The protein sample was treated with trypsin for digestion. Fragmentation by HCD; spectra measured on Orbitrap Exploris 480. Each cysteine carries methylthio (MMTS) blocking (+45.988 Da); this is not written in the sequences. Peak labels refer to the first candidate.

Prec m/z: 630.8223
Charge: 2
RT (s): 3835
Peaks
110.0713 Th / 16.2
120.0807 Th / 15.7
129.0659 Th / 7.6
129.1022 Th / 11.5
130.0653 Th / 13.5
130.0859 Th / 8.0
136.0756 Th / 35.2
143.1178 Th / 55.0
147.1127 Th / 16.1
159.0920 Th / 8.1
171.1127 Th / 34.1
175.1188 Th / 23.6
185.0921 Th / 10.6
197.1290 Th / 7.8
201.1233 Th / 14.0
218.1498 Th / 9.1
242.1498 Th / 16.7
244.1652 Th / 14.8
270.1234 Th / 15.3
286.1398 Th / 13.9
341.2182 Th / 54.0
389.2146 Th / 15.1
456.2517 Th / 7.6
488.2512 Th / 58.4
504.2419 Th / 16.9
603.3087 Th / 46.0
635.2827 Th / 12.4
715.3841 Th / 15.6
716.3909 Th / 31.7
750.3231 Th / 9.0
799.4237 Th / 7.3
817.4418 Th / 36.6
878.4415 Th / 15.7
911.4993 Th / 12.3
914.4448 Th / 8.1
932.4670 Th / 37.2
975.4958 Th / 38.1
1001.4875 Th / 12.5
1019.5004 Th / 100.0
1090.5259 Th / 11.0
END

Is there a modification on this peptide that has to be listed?
No, there is none to report.

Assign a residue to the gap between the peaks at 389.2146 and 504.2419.
Gap: 115.0273 | Match: aspartate (D) | Residue mass: 115.0269

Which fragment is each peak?
129.0659: b(2); 175.1188: y(1); 201.1233: internal IS; 242.1498: b(3); 389.2146: y(3); 504.2419: y(4); 603.3087: y(5); 716.3909: y(6); 799.4237: y(7)-H2O; 817.4418: y(7); 932.4670: y(8); 1001.4875: y(9)-H2O; 1019.5004: y(9)

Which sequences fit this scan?
GAISDTIVDVDR
Estimated probability: 0.90

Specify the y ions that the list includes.
y1, y3, y4, y5, y6, y7, y8 and y9.

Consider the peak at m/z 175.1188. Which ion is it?
The peak at m/z 175.1188 belongs to y(1), i.e. the last residue (R), charge 1+.

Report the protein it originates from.
Dehydrogenase/reductase SDR family member 7B (Dhrs7b, Q5RJY4), residues 149 to 160.